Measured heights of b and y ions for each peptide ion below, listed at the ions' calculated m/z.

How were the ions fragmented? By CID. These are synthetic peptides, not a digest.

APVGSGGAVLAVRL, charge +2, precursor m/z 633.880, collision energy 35
268.166,0.09 = b3; 288.203,0.17 = y2; 325.187,0.09 = b4; 371.253,0.05 = y7 2+; 387.271,0.14 = y3;
412.219,0.08 = b5; 458.309,0.37 = y4; 469.241,0.05 = b6; 471.790,0.01 = y10 2+; 500.301,0.02 = y11 2+;
526.262,0.06 = b7; 549.835,0.10 = y12 2+; 568.333,0.30 = b13 2+; 571.393,0.42 = y5; 597.299,0.11 = b8;
598.362,0.90 = y13 2+; 670.461,0.33 = y6; 696.367,0.15 = b9; 741.498,0.13 = y7; 798.520,0.27 = y8;
809.452,0.12 = b10; 855.541,0.57 = y9; 880.489,0.08 = b11; 942.573,0.31 = y10; 979.557,0.10 = b12;
999.595,1.00 = y11; 1098.663,0.30 = y12

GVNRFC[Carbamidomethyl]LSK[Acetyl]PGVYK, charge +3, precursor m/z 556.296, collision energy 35
271.140,0.02 = b3; 282.163,0.16 = y5 2+; 287.658,0.01 = b5 2+; 310.176,0.13 = y2; 367.216,0.16 = y6 2+;
409.245,0.03 = y3; 410.732,0.35 = y7 2+; 424.216,0.23 = b7 2+; 427.241,0.07 = b4; 466.266,0.04 = y4;
467.274,0.21 = y8 2+; 547.289,0.17 = y9 2+; 563.319,0.81 = y5; 574.310,0.05 = b5; 601.311,0.02 = b10 2+;
620.823,0.06 = y10 2+; 629.822,0.02 = b11 2+; 679.356,0.18 = b12 2+; 698.874,0.04 = y11 2+; 733.424,0.27 = y6;
734.340,0.14 = b6; 755.895,1.00 = y12 2+; 760.888,0.13 = b13 2+; 805.430,0.01 = y13 2+; 820.456,0.42 = y7;
847.424,0.14 = b7; 933.540,0.14 = y8; 934.456,0.04 = b8; 1104.562,0.09 = b9

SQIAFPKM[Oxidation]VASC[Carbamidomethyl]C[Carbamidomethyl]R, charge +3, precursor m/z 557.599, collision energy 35
216.098,0.19 = b2; 291.610,0.01 = y4 2+; 327.128,0.01 = y5 2+; 329.182,0.10 = b3; 400.219,0.04 = b4;
450.180,0.02 = y7 2+; 460.239,0.03 = b8 2+; 495.180,0.06 = y3; 509.773,0.05 = b9 2+; 514.228,0.03 = y8 2+;
545.292,0.19 = b10 2+; 547.287,0.06 = b5; 562.754,0.02 = y9 2+; 582.212,0.19 = y4; 588.808,0.03 = b11 2+;
636.288,0.13 = y10 2+; 653.249,0.08 = y5; 671.807,0.44 = y11 2+; 728.349,1.00 = y12 2+; 752.318,0.02 = y6;
772.435,0.02 = b7